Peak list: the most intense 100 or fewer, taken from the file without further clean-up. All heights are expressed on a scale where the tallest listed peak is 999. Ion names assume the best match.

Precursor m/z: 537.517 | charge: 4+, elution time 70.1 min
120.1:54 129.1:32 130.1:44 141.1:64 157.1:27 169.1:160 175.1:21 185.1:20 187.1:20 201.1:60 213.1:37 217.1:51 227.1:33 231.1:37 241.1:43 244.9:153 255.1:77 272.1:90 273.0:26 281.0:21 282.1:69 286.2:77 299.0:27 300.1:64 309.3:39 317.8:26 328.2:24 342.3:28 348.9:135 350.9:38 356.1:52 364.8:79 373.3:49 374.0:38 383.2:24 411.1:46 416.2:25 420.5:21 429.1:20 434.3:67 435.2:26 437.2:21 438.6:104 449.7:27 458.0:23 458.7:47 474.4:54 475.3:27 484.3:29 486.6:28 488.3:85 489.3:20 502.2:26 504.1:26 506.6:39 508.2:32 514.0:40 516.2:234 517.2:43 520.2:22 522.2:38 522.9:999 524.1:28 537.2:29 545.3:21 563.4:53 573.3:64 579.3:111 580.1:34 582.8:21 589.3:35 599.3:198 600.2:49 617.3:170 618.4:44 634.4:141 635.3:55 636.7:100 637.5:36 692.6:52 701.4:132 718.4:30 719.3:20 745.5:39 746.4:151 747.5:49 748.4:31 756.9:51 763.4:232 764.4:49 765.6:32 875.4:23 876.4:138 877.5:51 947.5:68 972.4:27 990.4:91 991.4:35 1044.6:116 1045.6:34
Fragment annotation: 434.3 [y3+ +MRK], 563.4 [y4+ +E], 634.4 [y5+ +A], 763.4 [y6+ +E], 876.4 [y7+ +I], 947.5 [y8+ +A], 1044.6 [y9+ +P], 522.9 [y9++], 348.9 [y9+++], 579.3 [y10++ +L], 701.4 [y12++ +ED], 272.1 [b2+ +DR], 516.2 [b4+ +PF], 617.3 [b5+ +T], 746.4 [b6+ +E], 875.4 [b7+ +E], 990.4 [b8+ +D], 286.2 [y2-NH3+], 255.1 [b2-NH3+], 599.3 [b5-H2O+], 972.4 [b8-H2O+], 488.3 [a4+], 438.6 [b7++ or y7++], 636.7 [y11++ or b11++], 120.1 [F immonium], 435.2 [y3+ isotope], 517.2 [b4+ isotope], 618.4 [b5+ isotope], 635.3 [y5+ isotope], 747.5 [b6+ isotope], 764.4 [y6+ isotope], 877.5 [y7+ isotope], 991.4 [b8+ isotope], 1045.6 [y9+ isotope]
Proposed peptides: {"DRPFTEEDLPAIEAEMRK": "99%"}
Share of listed intensity explained: 61%
Order taken from the database: D1-R2, P3-F4, M16-K18

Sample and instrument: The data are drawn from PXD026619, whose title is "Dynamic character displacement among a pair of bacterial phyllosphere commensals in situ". Species in the dataset: Rhizobium sp. Leaf68 and Sphingomonas sp. Leaf257. Cleavage enzyme: trypsin. Instrument used: Orbitrap Fusion. Fragmentation used: HCD. Low-resolution MS/MS; allow 0.5 m/z on fragment masses.